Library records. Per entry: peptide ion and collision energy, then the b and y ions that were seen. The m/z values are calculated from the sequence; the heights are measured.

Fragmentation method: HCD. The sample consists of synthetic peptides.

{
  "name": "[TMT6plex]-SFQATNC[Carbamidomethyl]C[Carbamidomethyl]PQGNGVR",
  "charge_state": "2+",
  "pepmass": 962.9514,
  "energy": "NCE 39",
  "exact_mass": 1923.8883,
  "ms2": [[175.119,58,"y1"],[274.187,5,"y2"],[317.202,100,"b1"],[331.209,17,"y3"],[445.252,10,"y4"],[464.271,59,"b2"],[502.273,26,"y5"],[592.329,94,"b3"],[630.332,5,"y6"],[663.366,49,"b4"],[727.385,46,"y7"],[764.414,23,"b5"],[878.457,21,"b6"],[887.415,13,"y8"],[1038.488,13,"b7"],[1047.446,14,"y9"],[1161.489,17,"y10"],[1198.518,15,"b8"],[1262.536,17,"y11"],[1333.574,18,"y12"],[1423.630,2,"b10"],[1461.632,8,"y13"],[1608.701,5,"y14"],[1750.784,1,"b14"]]
}

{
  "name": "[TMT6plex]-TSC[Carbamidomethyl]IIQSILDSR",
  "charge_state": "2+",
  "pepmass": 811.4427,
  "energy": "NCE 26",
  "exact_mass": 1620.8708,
  "ms2": [[175.119,5,"y1"],[262.151,100,"y2"],[331.218,9,"b1"],[377.178,3,"y3"],[418.250,2,"b2"],[490.262,2,"y4"],[578.281,3,"b3"],[603.346,2,"y5"],[691.365,8,"b4"],[804.449,10,"b5"],[818.437,4,"y7"],[931.521,6,"y8"],[932.507,8,"b6"],[1019.539,4,"b7"],[1044.605,2,"y9"],[1132.623,6,"b8"],[1204.635,3,"y10"],[1245.707,4,"b9"],[1291.667,8,"y11"],[1360.734,65,"b10"],[1447.766,3,"b11"]]
}

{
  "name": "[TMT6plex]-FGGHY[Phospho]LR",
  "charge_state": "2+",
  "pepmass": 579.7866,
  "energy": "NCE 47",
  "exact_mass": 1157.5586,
  "ms2": [[175.119,90,"y1"],[288.203,16,"y2"],[314.674,27,"b4++"],[377.239,13,"b1"],[434.260,17,"b2"],[436.189,4,"b5++"],[491.282,100,"b3"],[531.233,6,"y3"],[628.340,34,"b4"],[668.292,6,"y4"],[725.313,6,"y5"],[782.335,12,"y6"]]
}

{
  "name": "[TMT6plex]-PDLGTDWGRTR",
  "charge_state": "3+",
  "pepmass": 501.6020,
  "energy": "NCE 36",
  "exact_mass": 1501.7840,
  "ms2": [[175.119,18,"y1"],[216.638,1,"y3++"],[245.148,2,"y4++"],[276.167,4,"y2"],[338.188,100,"y5++"],[395.701,2,"y6++"],[442.250,35,"b2"],[474.736,3,"y8++"],[489.289,8,"y4"],[531.278,28,"y9++"],[555.334,8,"b3"],[612.355,12,"b4"],[614.320,3,"b9++"],[675.369,10,"y5"],[713.403,4,"b5"],[790.395,2,"y6"],[828.430,38,"b6"],[948.465,2,"y8"]]
}

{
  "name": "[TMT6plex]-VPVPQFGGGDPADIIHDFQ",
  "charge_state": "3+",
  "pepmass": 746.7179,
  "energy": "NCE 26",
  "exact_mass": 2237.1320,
  "ms2": [[147.076,11,"y1"],[294.145,2,"y2"],[329.239,11,"b1"],[409.172,2,"y3"],[525.360,100,"b3"],[528.261,43,"y9++"],[546.231,14,"y4"],[585.775,3,"y10++"],[671.307,3,"y13++"],[744.841,6,"y14++"],[750.471,54,"b5"],[772.399,6,"y6"],[857.397,12,"y16++"],[887.426,9,"y7"],[897.540,13,"b6"],[954.561,4,"b7"],[958.463,5,"y8"],[973.004,5,"b17++"],[1046.539,6,"b18++"],[1055.516,42,"y9"],[1068.604,4,"b9"],[1170.543,4,"y10"],[1183.631,19,"b10"],[1227.564,4,"y11"],[1284.585,8,"y12"],[1341.607,15,"y13"],[1488.675,5,"y14"]]
}

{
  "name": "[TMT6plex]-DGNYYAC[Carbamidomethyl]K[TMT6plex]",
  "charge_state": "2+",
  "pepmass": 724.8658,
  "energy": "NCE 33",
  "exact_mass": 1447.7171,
  "ms2": [[345.197,100,"b1"],[376.276,51,"y1"],[402.219,15,"b2"],[516.262,29,"b3"],[536.306,41,"y2"],[607.344,47,"y3"],[679.325,37,"b4"],[770.407,47,"y4"],[842.388,31,"b5"],[913.425,22,"b6"],[1047.513,13,"y6"],[1073.456,21,"b7"],[1104.535,71,"y7"]]
}

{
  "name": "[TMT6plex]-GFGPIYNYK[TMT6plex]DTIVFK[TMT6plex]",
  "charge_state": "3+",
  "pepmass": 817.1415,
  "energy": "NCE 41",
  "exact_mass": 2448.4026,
  "ms2": [[287.192,90,"b1"],[376.276,100,"y1"],[434.260,66,"b2"],[491.282,85,"b3"],[523.344,93,"y2"],[588.334,13,"b4"],[622.413,59,"y3"],[654.918,5,"y7++"],[701.418,50,"b5"],[735.497,17,"y4"],[736.450,10,"y8++"],[749.927,9,"b9++"],[793.471,7,"y9++"],[807.440,52,"b10++"],[836.544,30,"y5"],[857.964,21,"b11++"],[864.482,20,"b6"],[875.003,6,"y10++"],[914.506,13,"b12++"],[951.571,18,"y6"],[964.040,6,"b13++"],[978.525,25,"b7"],[980.071,4,"y12++"],[1008.582,6,"y13++"],[1037.574,2,"b14++"],[1141.588,7,"b8"]]
}

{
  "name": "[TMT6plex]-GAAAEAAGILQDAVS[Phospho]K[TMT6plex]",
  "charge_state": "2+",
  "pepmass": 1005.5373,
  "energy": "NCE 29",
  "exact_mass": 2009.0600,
  "ms2": [[287.192,9,"b1"],[358.229,19,"b2"],[376.276,100,"y1"],[429.266,22,"b3"],[500.303,27,"b4"],[543.274,12,"y2"],[629.346,55,"b5"],[700.383,27,"b6"],[713.380,15,"y4"],[771.420,46,"b7"],[828.441,32,"b8"],[941.525,63,"b9"],[1054.609,33,"b10"],[1182.668,16,"b11"],[1297.695,53,"b12"],[1368.732,11,"b13"],[1467.800,11,"b14"]]
}